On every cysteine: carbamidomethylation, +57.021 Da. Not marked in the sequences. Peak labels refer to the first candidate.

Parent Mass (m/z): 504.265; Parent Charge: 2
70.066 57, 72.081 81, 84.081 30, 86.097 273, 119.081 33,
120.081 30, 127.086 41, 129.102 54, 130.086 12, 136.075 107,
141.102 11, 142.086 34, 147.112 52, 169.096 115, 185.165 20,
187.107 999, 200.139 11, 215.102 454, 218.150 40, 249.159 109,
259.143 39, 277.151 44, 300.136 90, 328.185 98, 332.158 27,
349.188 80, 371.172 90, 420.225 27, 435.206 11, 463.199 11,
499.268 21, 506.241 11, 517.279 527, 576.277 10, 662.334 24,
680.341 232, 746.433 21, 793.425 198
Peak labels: 147.112 [y1 +K]; 218.150 [y2 +A]; 349.188 [y3 +M]; 420.225 [y4 +A]; 517.279 [y5 +P]; 259.143 [y5++]; 680.341 [y6 +Y]; 793.425 [y7 +L]; 215.102 [b2 +DV]; 328.185 [b3 +L]; 129.102 [y1-H2O]; 130.086 [y1-NH3]; 200.139 [y2-H2O]; 332.158 [y3-NH3]; 187.107 [a2]; 141.102 [int(PA-CO)]; 169.096 [int(PA)]; 249.159 [int(LY-CO)]; 277.151 [int(LY)]; 300.136 [int(PAM)]; 371.172 [int(PAMA)]; 463.199 [int(YPAM)]; 70.066 [Imm-P]; 72.081 [Imm-V]; 84.081 [Imm-K-NH3]; 86.097 [Imm-L/I]; 136.075 [Imm-Y]
Top candidate: DVLYPAMAK 99%
Share of listed intensity explained: 94%; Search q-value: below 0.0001; Protein match: Uncharacterized protein (A0A7M7Q3P4); Protein positions: 1194-1202; Order not shown by the fragments: D1-V2

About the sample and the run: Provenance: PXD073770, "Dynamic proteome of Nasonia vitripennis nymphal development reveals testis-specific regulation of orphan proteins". The sample originates from Nasonia vitripennis. The digestion used trypsin. Spectra from Q Exactive HF.